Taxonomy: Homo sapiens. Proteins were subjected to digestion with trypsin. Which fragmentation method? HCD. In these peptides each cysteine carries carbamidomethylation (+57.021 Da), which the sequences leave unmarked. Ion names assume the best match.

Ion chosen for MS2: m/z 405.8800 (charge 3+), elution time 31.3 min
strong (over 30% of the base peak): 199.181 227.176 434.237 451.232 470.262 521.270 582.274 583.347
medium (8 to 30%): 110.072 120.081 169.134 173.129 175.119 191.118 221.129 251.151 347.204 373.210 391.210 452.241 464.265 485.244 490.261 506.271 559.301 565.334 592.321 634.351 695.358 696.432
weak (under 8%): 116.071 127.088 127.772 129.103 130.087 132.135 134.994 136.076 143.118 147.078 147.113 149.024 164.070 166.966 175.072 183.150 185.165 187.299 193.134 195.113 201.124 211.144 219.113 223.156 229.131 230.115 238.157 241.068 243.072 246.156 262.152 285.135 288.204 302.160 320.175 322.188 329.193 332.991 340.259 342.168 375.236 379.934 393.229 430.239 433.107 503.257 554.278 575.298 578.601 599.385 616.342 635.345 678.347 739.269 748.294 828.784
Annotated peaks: 521.270 -> y5+; 582.274 -> b5+; 434.237 -> y4+; 451.232 -> b4+; 175.119 -> y1+; 110.072 -> immonium H; 347.204 -> y3+; 634.351 -> y6+; 695.358 -> b6+; 554.278 -> a5+; 616.342 -> y6-H2O+; 246.156 -> y2+; 229.131 -> y2-NH3+; 329.193 -> y3-H2O+; 503.257 -> y5-H2O+
Top hit: [Acetyl]-HLSAMLSSTAR
How sure: 0.90
Also possible: -
Mods: acetylation on the N-terminus | Calculated mass: 1214.6078 Da | Precursor mass error: +8.6 ppm | Intensity explained: 31% | Bond coverage: 7 of 10 | Protein: Oxysterol-binding protein-related protein 5 (OSBPL5, Q9H0X9) | Taxon: Homo sapiens | Precursor neutral mass: 1214.618 Da | Residues the ladder does not order: H1-A4